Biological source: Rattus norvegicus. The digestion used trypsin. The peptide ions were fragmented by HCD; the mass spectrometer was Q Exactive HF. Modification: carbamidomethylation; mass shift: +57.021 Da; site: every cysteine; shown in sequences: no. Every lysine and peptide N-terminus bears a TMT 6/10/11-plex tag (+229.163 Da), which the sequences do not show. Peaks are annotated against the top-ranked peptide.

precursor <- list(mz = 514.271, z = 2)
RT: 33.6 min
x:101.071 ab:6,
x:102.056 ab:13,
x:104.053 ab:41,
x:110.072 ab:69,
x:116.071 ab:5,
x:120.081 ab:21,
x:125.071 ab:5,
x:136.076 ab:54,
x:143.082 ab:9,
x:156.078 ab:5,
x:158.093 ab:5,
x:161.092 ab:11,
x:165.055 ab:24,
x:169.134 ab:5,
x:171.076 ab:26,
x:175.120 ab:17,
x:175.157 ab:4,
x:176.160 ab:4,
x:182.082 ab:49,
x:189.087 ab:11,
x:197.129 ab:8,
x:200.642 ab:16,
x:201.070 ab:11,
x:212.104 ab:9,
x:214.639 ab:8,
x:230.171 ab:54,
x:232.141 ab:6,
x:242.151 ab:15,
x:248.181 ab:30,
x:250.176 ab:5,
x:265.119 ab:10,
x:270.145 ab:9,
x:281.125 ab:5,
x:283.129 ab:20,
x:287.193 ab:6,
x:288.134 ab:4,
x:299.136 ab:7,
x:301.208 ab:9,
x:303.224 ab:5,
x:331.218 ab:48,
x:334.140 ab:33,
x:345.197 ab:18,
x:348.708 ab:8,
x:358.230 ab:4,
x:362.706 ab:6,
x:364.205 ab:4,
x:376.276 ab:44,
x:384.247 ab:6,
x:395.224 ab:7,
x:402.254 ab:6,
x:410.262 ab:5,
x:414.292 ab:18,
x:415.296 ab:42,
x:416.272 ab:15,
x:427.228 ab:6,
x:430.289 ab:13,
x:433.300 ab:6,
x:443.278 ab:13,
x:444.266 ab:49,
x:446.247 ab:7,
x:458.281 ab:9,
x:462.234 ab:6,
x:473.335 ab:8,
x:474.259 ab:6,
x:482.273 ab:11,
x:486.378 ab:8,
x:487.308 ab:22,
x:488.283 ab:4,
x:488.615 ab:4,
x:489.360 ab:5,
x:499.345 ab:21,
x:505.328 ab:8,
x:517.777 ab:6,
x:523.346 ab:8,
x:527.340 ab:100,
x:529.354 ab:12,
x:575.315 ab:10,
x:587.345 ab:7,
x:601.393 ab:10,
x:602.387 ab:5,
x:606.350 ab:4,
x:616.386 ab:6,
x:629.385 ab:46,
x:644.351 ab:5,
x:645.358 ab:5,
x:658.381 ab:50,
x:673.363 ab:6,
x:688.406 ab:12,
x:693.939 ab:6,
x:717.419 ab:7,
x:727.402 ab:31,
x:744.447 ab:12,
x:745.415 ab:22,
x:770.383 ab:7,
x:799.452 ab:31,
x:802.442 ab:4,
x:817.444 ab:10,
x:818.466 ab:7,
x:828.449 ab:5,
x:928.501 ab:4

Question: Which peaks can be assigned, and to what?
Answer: imm(M) at 104.05; imm(Y) at 136.08; y1 at 182.08; intact tag at 230.17; y2-H2O at 265.12; y2 at 283.13; a1 at 303.22; b1 at 331.22; b2-H2O at 410.26; a3 at 499.35; b3 at 527.34; b4 at 658.38; a5 at 717.42; b5-H2O at 727.40; b5 at 745.42; b6-H2O at 828.45

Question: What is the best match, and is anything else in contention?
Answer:
#1 TPVMSTY | 95%

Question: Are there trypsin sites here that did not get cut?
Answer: No missed sites.

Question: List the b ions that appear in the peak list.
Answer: b1, b3, b4 and b5.